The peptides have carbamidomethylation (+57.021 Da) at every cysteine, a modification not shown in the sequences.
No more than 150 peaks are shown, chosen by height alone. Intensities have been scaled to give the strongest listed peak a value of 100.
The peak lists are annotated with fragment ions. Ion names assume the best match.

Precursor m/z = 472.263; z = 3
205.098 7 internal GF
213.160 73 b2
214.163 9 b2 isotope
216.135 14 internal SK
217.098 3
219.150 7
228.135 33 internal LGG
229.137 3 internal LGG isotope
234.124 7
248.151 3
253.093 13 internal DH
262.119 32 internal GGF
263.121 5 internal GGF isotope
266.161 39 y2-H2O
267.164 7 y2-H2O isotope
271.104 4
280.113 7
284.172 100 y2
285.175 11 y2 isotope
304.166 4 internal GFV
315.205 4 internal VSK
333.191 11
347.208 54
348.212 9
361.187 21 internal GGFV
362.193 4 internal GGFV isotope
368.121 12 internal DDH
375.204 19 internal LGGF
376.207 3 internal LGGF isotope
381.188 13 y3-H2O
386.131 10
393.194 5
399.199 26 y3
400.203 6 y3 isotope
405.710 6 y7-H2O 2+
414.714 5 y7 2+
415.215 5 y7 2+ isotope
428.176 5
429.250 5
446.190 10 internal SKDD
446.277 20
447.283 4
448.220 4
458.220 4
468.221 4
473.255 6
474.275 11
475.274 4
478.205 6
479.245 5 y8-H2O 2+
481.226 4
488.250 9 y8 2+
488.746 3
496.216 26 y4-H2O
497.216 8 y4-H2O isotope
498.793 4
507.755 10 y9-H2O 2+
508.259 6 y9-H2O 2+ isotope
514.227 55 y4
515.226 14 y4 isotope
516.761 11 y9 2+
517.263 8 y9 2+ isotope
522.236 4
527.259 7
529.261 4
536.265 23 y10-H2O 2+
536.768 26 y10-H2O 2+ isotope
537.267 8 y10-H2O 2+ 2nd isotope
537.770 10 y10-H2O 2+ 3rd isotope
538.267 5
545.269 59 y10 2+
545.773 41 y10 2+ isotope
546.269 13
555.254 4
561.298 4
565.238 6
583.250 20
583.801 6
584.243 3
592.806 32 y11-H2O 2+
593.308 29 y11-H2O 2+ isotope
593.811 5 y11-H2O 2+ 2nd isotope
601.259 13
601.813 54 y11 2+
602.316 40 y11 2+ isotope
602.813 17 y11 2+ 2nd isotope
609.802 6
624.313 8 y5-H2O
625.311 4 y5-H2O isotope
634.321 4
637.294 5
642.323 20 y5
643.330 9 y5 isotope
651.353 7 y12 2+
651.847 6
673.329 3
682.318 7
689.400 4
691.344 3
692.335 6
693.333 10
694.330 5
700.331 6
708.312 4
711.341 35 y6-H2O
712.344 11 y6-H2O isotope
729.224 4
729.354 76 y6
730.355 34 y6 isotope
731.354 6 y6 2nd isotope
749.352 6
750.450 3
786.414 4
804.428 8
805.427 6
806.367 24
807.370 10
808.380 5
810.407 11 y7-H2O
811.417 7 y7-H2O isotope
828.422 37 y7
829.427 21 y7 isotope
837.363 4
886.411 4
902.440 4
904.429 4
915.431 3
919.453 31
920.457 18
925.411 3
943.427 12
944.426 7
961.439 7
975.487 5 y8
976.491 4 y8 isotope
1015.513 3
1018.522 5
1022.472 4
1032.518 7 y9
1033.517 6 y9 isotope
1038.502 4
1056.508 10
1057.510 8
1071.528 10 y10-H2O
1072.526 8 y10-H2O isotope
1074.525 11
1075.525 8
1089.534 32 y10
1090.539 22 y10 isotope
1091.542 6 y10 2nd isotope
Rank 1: IVLGGFVSKDDHK (prob. 0.99)
PTMs: none | Formula: C64H103N17O19 | Monoisotopic mass: 1413.7616 Da | Intensity explained: 70% | Bonds covered: 11 of 12 | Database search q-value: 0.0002 | Protein match: Basic juvenile hormone-suppressible protein 1 (LOC113509921, A0A6J1WF64) | Protein's organism: Galleria mellonella | Neutral mass: 1413.767 Da | Stretches of unproven order: H12-K13

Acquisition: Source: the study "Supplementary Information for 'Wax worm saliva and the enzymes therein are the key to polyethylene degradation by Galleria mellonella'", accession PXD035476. The sample was obtained from Galleria mellonella. Experimental condition: material: saliva; time: larva; medium: beeswax. Digestion: trypsin. MS/MS acquired on Q Exactive HF.